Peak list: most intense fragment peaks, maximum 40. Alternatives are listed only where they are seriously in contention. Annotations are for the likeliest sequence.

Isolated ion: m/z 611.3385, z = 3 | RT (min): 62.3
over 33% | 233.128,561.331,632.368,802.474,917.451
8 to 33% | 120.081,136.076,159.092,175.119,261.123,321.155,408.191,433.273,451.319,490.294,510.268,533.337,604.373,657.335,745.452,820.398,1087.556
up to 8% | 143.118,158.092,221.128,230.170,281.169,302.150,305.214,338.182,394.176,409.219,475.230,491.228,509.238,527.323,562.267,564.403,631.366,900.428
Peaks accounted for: {"175.119": "y1", "338.182": "y2", "409.219": "y3", "510.268": "y4", "657.335": "y5", "820.398": "y6", "917.451": "y7", "1087.556": "y9", "433.273": "b1", "490.294": "b2", "561.331": "b3", "632.368": "b4", "745.452": "b5", "802.474": "b6", "158.092": "y1-NH3", "321.155": "y2-NH3", "900.428": "y7-NH3", "533.337": "a3", "604.373": "a4", "233.128": "int(PY-CO)", "261.123": "int(PY)", "408.191": "int(PYF)", "509.238": "int(PYFT)", "120.081": "Imm-F", "136.076": "Imm-Y", "305.214": "tag ion"}
Ranked matches:
- (+304.21)-QGAAIGIPYFTAYR [0.99]
PTMs: a TMTpro tag on the N-terminus
Chemical formula: C80[13C]7H131N19[15N]2O22
Error: -0.9 ppm
Cleavages seen: 13 of 13
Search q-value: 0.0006
Protein: Quinone oxidoreductase (CRYZ, Q08257)
Measured neutral mass: 1830.994 Da
Order taken from the database: none

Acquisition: The biological source of the sample is Homo sapiens. Recorded for this sample: strain: PC3; fraction: 18. The proteins underwent trypsin digestion. The instrument in this experiment was Q Exactive; ions were fragmented by HCD.